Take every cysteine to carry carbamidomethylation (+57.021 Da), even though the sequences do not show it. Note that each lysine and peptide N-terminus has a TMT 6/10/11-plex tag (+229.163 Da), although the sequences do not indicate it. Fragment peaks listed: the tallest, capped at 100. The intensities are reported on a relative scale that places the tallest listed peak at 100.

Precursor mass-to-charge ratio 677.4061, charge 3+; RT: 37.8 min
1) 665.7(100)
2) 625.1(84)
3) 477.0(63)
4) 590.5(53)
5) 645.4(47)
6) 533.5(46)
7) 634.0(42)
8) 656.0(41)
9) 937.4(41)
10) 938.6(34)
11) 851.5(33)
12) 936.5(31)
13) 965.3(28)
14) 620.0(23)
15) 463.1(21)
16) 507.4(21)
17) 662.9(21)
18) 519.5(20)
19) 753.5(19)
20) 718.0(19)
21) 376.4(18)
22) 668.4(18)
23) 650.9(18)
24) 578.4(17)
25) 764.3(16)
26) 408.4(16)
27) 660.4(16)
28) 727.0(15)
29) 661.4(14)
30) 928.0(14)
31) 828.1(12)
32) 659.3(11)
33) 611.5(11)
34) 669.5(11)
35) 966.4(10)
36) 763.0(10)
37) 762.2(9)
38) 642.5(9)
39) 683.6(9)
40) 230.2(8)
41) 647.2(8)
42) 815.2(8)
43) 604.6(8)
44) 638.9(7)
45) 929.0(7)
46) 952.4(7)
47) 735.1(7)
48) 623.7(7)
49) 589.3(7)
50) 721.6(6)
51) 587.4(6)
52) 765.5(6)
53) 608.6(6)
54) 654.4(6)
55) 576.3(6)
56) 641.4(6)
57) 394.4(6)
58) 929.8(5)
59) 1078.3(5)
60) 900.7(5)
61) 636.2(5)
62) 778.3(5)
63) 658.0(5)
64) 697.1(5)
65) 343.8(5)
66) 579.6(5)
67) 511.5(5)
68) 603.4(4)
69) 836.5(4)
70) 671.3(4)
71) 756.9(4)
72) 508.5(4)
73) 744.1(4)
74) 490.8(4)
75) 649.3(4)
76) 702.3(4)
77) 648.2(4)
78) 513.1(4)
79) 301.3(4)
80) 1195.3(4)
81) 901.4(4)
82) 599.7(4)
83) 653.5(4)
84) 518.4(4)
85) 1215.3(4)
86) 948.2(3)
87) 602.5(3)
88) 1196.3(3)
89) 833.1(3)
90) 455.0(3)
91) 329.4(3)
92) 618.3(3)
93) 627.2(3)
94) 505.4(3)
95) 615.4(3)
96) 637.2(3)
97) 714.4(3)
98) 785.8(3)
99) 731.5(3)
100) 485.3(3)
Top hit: VKEHINSVSAMK
Confidence in the match: very high
Mods: only the fixed ones
Formula: C81[13C]12H159N20[15N]3O24S
Monoisotopic mass: 2029.1963 Da
Order not fixed by the main ion series: K2-E3
Marked peaks: a1 = 301.3, b1 = 329.4, y1 = 376.4, b3^2 = 408.4, b4^2 = 477.0, y2 = 507.4, y2 iso1 = 508.5, b5^2 = 533.5, y3 = 578.4, b6^2 = 590.5, y9^2 = 608.6, b7-18^2 = 625.1, b7^2 = 634.0, y4 = 665.7, b2-18 = 668.4, b8^2 = 683.6, b9-18^2 = 718.0, b9^2 = 727.0, b10-18^2 = 753.5, y5 = 764.3, b11^2 = 828.1, y6 or y11^2 = 851.5

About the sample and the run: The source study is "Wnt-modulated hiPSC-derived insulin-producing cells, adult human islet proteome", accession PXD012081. Species sampled: Homo sapiens. Recorded for this sample: run type: fraction series; material: hiPSC-derived pancreatic endocrine cells and adult pancreatic islets (mixed in TMT pool); extract: basic pH reversed-phase peptide fraction. The digest was prepared with trypsin. Data were collected with CID fragmentation on Orbitrap Fusion. Expect fragment mass errors of up to 0.5 m/z.